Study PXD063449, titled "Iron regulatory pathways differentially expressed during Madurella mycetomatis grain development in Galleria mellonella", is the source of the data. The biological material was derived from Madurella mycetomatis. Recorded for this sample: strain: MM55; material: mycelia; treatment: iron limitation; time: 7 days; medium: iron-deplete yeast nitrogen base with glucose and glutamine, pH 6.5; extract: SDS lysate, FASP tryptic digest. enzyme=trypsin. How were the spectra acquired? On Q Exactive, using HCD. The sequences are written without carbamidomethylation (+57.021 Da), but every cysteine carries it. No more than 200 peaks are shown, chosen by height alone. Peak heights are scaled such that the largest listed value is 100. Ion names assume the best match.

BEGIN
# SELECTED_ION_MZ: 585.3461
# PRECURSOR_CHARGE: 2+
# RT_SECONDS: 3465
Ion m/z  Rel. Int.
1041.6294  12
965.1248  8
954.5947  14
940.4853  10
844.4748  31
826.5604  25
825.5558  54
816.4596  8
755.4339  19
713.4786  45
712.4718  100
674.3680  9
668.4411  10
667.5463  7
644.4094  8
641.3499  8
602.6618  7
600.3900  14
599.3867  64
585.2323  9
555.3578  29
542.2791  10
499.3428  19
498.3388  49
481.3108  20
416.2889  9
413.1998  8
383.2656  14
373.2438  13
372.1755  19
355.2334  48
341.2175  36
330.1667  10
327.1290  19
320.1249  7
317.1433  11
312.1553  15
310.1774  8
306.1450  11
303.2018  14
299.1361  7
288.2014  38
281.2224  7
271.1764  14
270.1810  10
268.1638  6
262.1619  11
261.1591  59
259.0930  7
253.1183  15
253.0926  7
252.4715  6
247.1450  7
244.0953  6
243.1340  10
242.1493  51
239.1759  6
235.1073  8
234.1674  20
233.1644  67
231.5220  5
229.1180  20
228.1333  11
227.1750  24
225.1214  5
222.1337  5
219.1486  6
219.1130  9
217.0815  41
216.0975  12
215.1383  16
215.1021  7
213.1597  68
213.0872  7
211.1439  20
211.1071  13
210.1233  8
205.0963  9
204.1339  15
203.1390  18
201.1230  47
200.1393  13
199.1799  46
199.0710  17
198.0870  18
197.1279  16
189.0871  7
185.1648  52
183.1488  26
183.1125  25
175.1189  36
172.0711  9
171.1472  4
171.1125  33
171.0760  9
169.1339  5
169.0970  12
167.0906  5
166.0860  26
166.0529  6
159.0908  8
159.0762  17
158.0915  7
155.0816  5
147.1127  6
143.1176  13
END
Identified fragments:
158.0915 → y1-NH3
175.1189 → y1
198.0870 → b3-H2O
216.0975 → b3
271.1764 → y2-NH3
288.2014 → y2
312.1553 → int SEL-H2O
327.1290 → b4-H2O
330.1667 → int SEL
481.3108 → y4-NH3
498.3388 → y4
499.3428 → y4 13C
599.3867 → y5
600.3900 → y5 13C
712.4718 → y6
713.4786 → y6 13C
825.5558 → y7
826.5604 → y7 13C
954.5947 → y8
1041.6294 → y9
Top hit: GASELLTPILR
Probability correct: 99%
Modifications: none
Formula: C52H92N14O16
Monoisotopic mass: 1168.6816 Da
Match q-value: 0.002
Protein: Dolichyl-diphosphooligosaccharide--protein glycosyltransferase subunit WBP1 (MMYC01_210262, A0A175VR52)
Residues: 193-203
Order taken from the database: G1-A2, P8-I9